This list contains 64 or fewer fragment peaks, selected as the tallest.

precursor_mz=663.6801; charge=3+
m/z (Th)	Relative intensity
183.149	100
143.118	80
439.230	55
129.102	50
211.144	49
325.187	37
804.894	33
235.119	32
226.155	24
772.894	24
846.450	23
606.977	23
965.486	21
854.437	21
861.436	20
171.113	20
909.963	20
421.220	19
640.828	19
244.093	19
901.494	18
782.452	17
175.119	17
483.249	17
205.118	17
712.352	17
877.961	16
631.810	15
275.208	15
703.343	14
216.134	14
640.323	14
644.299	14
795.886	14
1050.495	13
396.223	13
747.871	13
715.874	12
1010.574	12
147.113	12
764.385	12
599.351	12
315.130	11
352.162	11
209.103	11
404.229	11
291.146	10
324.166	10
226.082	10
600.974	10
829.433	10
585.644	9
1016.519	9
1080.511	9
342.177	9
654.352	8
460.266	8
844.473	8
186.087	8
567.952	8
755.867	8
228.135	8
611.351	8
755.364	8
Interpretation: AVPLNASKQDGPM[Oxidation]PKPHSV - confident, 99%
Modified residues: oxidation on M13 | Molecular formula: C86H141N25O27S | Calculated mass: 1988.0149 Da | Matched intensity: 47% | From protein: Vesicle-associated membrane protein-associated protein A (VAPA, Q9P0L0) | Organism: Homo sapiens | Measured neutral mass: 1988.018 Da | Residues whose order the peaks leave open: A1-V2, S7-Q9, G11-K15, S18-V19
Labelled peaks: {"a2": 143.118, "y4": 439.230, "int(PLN)": 325.187, "y15++": 804.894, "y15-CH4SO++": 772.894, "y17+++": 606.977, "y9": 965.486, "y16++": 861.436, "b2": 171.113, "y17++": 909.963, "y4-H2O": 421.220, "y9-CH4SO": 901.494, "y9++": 483.249, "y2": 205.118, "y13++": 712.352, "y17-CH4SO++": 877.961, "b14-NH3++": 703.343, "y15-H2O++": 795.886, "int(PLNA)": 396.223, "y14++": 747.871, "y14-CH4SO++": 715.874, "y3-H2O": 324.166, "y16-CH4SO++": 829.433, "y10-CH4SO": 1016.519, "y10": 1080.511, "y3": 342.177, "int(PKPH)": 460.266, "y8-CH4SO": 844.473, "int(PLNASK)": 611.351}

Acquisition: The material is from Homo sapiens. Conditions of this sample: clinical group: histologically normal; time: adult; material: natural killer cells; extract: basic reversed-phase peptide fractionation; method: basic reversed-phase fractionation, LTQ Orbitrap Elite; fraction: 28. Fragmentation was carried out by HCD.